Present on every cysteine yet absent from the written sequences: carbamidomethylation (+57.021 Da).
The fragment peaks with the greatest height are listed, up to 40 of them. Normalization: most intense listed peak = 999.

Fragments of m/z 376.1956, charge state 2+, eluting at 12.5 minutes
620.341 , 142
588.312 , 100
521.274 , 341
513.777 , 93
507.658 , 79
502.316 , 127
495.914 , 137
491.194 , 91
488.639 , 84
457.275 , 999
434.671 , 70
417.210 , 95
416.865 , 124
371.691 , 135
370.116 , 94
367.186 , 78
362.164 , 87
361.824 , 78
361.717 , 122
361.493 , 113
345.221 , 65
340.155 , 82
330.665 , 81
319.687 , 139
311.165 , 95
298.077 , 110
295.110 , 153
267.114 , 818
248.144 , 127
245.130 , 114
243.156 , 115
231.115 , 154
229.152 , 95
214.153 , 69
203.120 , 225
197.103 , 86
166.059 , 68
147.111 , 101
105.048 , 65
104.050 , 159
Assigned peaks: 147.111: y1 +K, 521.274: y5, 620.341: y6 +V, 231.115: b2 +MV, 229.152: y2-17, 417.210: y4-17, 203.120: a2, 367.186: prec-18^2, 104.050: immonium M
Candidate: MVSGMVK
Reliability: 0.90
Chemical formula: C31H58N8O9S2; Theoretical neutral mass: 750.3768 Da; Precursor error: -0.2 ppm; Explained intensity: 23%; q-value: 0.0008; Protein: Lysine--tRNA ligase (KARS1, Q15046); Residues: 357-363; Protein's organism: Homo sapiens; Observed mass: 750.377 Da; Order not fixed by the main ion series: S3-V6

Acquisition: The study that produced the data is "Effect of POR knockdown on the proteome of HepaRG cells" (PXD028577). The sample analysed here came from Homo sapiens. Proteomic effects of CRISPR/Cas9-mediated POR knockdown in the human hepatic cell line HepaRG were studied. Two independent POR knockdown lines were compared with a vector control line using label-free LC-MS/MS, with three biological replicates each. The sample: strain: HepaRG; material: differentiated HepaRG cells; genotype: vector control. Digestion protease: trypsin. Analysis was carried out on 6550 iFunnel Q-TOF LC/MS.